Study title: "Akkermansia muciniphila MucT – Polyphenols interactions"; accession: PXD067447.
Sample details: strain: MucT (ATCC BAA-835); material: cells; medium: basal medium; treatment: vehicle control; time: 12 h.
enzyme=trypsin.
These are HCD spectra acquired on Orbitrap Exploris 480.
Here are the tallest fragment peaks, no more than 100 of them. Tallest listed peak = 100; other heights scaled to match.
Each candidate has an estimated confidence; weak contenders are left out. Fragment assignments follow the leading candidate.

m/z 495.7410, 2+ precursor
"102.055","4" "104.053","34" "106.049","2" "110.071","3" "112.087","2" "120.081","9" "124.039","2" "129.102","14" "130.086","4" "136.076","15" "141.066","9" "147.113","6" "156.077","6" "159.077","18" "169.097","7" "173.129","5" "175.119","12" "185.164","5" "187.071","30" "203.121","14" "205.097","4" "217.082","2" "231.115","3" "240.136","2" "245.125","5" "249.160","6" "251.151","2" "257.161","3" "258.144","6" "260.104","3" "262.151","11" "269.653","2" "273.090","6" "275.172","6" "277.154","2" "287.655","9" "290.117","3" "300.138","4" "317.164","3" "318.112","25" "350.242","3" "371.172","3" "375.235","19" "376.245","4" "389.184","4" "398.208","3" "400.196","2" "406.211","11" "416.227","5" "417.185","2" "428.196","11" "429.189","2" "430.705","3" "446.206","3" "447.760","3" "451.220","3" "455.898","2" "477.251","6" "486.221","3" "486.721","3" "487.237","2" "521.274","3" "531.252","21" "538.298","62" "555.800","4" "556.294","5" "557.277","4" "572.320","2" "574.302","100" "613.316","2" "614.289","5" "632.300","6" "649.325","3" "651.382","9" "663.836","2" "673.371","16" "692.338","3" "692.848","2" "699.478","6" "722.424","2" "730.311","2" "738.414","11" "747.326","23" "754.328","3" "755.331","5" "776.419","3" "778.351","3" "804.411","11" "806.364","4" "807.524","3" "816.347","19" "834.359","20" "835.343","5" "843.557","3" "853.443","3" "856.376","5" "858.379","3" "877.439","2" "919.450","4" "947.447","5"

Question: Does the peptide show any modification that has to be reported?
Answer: Modifications to report: none.

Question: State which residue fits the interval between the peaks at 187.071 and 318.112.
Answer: The observed gap, 131.041, agrees with the residue mass of methionine (M), 131.040.

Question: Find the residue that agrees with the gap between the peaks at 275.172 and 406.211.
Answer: The spacing comes out at 131.039. That corresponds to methionine (M), residue mass 131.040.

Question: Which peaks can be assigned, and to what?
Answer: 147.113 -> y1; 275.172 -> y2; 406.211 -> y3; 477.251 -> y4; 574.302 -> y5; 287.655 -> y5²⁺; 673.371 -> y6; 804.411 -> y7; 187.071 -> b2; 318.112 -> b3; 129.102 -> y1-H2O; 130.086 -> y1-NH3; 257.161 -> y2-H2O; 258.144 -> y2-NH3; 389.184 -> y3-NH3; 557.277 -> y5-NH3; 159.077 -> a2; 290.117 -> a3; 300.138 -> internal PAM; 428.196 -> internal PAMQ; 102.055 -> immonium E; 104.053 -> immonium M

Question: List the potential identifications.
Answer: GEMVPAMQK
Match confidence: 99%